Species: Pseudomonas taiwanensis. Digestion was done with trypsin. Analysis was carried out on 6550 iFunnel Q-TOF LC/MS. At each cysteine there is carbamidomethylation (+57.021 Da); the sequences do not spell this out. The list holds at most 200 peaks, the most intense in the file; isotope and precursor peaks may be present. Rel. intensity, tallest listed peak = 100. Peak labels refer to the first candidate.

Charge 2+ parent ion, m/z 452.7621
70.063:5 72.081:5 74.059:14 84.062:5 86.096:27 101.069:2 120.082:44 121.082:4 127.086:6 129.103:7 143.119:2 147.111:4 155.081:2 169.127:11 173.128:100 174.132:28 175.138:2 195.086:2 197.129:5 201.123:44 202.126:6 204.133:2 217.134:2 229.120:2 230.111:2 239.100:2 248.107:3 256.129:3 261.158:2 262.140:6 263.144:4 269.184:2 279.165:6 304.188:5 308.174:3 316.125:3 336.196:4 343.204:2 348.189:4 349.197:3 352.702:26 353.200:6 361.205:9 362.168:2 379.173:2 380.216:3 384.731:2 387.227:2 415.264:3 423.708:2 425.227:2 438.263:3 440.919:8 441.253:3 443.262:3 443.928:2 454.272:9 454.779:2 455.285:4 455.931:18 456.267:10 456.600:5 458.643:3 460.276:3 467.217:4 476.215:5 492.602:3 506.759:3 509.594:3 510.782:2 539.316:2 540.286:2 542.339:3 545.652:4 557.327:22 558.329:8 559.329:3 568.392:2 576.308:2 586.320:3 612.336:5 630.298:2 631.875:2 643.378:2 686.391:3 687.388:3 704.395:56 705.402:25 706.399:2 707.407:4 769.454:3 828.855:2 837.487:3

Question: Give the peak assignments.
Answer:
147.111  y1
262.140  y2
361.205  y3
460.276  y4
557.327  y5
279.165  y5++
704.395  y6
352.702  y6++
201.123  b2
348.189  b3
643.378  b6
129.103  y1-H2O
539.316  y5-H2O
686.391  y6-H2O
173.128  a2
197.129  internal PV
261.158  internal IF
443.262  internal FPVV
70.063  Imm-P
72.081  Imm-V
86.096  Imm-L/I
120.082  Imm-F
174.132  a2 13C
202.126  b2 13C
353.200  y6++ 13C
558.329  y5 13C
559.329  y5 13C2
705.402  y6 13C
706.399  y6 13C2

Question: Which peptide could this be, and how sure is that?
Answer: SIFPVVDK (0.90)

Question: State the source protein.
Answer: DNA starvation/stationary phase protection protein (HU747_19405, A0ABR6VC94), residues 119 to 126; it is shared, with other genes numbering 1.